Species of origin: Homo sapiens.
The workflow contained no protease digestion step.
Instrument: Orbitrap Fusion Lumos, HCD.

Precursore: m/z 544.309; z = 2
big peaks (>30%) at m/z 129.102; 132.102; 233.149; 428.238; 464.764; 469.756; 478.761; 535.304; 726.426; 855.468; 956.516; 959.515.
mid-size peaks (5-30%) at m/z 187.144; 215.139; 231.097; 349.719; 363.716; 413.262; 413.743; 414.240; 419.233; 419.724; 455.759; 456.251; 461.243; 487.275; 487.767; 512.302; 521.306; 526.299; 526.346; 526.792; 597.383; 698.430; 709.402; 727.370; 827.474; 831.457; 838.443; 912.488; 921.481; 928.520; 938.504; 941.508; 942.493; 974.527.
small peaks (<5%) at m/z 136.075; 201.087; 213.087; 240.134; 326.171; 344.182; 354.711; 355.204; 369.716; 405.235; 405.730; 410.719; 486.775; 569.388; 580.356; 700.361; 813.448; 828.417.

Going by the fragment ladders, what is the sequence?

Charge 2+ and m/z 544.309 put the neutral mass of the precursor at 1086.603 Da.

y ladder from the C-terminus, baseline water + proton = 19.018:
y1 132.102: +113.084 = L/I
y2 233.149: +101.047 = T
y? 831.457: +598.308 = a gap, left open
y? 959.515: +128.058 = Q
Taking the last y ion from MH+ leaves 128.10 = K

Start at 1.007 (a proton) and follow the b series from the N-terminus:
b? 413.262: +412.255 = a gap, left open
b? 526.346: +113.084 = L/I
b? 597.383: +71.037 = A
b? 726.426: +129.043 = E
b? 855.468: +129.042 = E
b? 956.516: +101.048 = T
Subtracting water and the last b ion from MH+: 113.08 = L/I

The complement of y 831.457 lies 156.10 from b 413.262: R

The assignment is KQRIAEETI, and calculation gives its mass as 1086.603 Da. Note that the steps do not separate L from I.

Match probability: 99%
Peak identities:
y(1): 132.10
y(2): 233.15
y(7): 831.46
y(8): 959.52
b(3): 413.26
b(4): 526.35
b(5): 597.38
b(6): 726.43
b(6)(2+): 363.72
b(7): 855.47
b(7)(2+): 428.24
b(8): 956.52
b(8)(2+): 478.76
y(2)-H2O: 215.14
y(3)-H2O: 344.18
y(7)-H2O: 813.45
y(8)-H2O: 941.51
y(8)-NH3: 942.49
b(2)-NH3: 240.13
b(5)-NH3: 580.36
b(6)-NH3: 709.40
b(6)-H2O(2+): 354.71
b(6)-NH3(2+): 355.20
b(7)-NH3: 838.44
b(7)-H2O(2+): 419.23
b(7)-NH3(2+): 419.72
b(8)-H2O: 938.50
b(8)-H2O(2+): 469.76
a(5): 569.39
a(6): 698.43
a(7): 827.47
a(8): 928.52
precursor-H2O(2+): 535.30
int(AE): 201.09
int(ET-H2O): 213.09
int(ET): 231.10